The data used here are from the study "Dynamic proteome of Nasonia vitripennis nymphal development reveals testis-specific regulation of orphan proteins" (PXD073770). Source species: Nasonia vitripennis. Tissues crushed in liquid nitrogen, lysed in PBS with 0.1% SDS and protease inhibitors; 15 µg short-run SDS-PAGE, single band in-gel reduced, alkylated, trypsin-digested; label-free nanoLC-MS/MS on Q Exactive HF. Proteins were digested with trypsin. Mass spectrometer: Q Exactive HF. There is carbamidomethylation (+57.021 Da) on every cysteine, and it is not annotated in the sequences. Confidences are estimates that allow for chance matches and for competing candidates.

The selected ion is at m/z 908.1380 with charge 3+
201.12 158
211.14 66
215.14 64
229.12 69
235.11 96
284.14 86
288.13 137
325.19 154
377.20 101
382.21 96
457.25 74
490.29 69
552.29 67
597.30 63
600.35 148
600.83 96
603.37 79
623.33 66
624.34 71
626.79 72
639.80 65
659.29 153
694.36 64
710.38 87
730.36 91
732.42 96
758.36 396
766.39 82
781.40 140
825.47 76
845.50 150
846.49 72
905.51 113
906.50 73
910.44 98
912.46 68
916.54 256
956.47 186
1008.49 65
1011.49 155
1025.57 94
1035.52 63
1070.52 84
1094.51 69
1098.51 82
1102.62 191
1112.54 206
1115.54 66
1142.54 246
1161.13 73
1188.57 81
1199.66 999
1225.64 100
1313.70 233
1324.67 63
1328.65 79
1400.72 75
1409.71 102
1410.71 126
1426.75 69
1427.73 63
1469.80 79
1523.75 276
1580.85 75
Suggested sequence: DLCNRVPTWGPLNPWALELLTEK
Conf.: 99%
Modifications: only the fixed ones; Calculated monoisotopic mass: 2721.3949 Da; Precursor error: -1.0 ppm; Explained intensity: 61%; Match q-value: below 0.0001
Fragment matches:
201.12 158 a2
211.14 66 internal-PL
215.14 64 internal-LT
229.12 69 b2
235.11 96 n/a
284.14 86 internal-PW
288.13 137 internal-TW
325.19 154 internal-PLN
377.20 101 y3
382.21 96 internal-GPLN
457.25 74 n/a
490.29 69 y4
552.29 67 n/a
597.30 63 internal-PWALE
600.35 148 y10++
600.83 96 n/a
603.37 79 y5
623.33 66 n/a
624.34 71 n/a
626.79 72 n/a
639.80 65 b11-H2O++
659.29 153 b5
694.36 64 n/a
710.38 87 n/a
730.36 91 n/a
732.42 96 y6
758.36 396 b6
766.39 82 n/a
781.40 140 n/a
825.47 76 n/a
845.50 150 y7
846.49 72 n/a
905.51 113 n/a
906.50 73 n/a
910.44 98 n/a
912.46 68 n/a
916.54 256 y8
956.47 186 b8
1008.49 65 n/a
1011.49 155 n/a
1025.57 94 n/a
1035.52 63 n/a
1070.52 84 n/a
1094.51 69 n/a
1098.51 82 n/a
1102.62 191 y9
1112.54 206 n/a
1115.54 66 n/a
1142.54 246 b9
1161.13 73 n/a
1188.57 81 n/a
1199.66 999 y10
1225.64 100 n/a
1313.70 233 y11
1324.67 63 n/a
1328.65 79 n/a
1400.72 75 n/a
1409.71 102 b12
1410.71 126 b12 isotope
1426.75 69 n/a
1427.73 63 n/a
1469.80 79 n/a
1523.75 276 b13
1580.85 75 y14